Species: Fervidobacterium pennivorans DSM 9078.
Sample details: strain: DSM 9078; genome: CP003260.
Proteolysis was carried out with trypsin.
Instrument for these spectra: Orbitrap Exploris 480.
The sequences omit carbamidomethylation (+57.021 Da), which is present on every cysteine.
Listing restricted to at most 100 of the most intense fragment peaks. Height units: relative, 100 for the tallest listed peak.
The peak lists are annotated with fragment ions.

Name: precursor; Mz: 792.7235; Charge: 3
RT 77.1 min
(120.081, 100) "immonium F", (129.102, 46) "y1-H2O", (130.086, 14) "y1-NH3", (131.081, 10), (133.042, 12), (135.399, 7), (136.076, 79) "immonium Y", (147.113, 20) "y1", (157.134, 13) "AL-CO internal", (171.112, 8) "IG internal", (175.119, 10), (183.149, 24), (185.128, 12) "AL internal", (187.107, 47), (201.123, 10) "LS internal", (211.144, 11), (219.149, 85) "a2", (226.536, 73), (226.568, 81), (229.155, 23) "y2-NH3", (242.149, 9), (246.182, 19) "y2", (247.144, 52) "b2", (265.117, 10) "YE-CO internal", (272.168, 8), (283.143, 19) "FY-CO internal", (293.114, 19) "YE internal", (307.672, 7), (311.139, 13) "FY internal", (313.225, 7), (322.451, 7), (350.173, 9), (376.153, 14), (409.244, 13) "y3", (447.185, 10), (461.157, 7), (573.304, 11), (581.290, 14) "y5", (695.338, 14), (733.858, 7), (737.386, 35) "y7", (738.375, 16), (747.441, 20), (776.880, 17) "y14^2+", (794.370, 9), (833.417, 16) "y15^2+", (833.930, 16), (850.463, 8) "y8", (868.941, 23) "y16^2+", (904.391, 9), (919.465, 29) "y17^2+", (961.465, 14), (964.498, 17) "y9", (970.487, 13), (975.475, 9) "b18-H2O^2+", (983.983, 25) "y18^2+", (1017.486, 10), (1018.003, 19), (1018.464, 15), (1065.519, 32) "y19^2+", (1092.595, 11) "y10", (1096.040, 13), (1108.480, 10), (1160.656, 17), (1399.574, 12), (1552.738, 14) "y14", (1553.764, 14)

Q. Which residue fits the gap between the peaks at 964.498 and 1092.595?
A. The gap amounts to 128.097; the matching residue is lysine (K) at residue mass 128.095.

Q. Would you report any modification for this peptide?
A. None to report.

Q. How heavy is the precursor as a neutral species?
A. 2375.149 Da = 3 × (m/z − 1.00728).

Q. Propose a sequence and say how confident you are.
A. VFYETALSDEEKNIGVGDYVK
Estimated probability: 99%
Close rivals: -

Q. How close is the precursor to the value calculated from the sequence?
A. Using the theoretical m/z of 792.7250, one obtains an error of -1.9 ppm.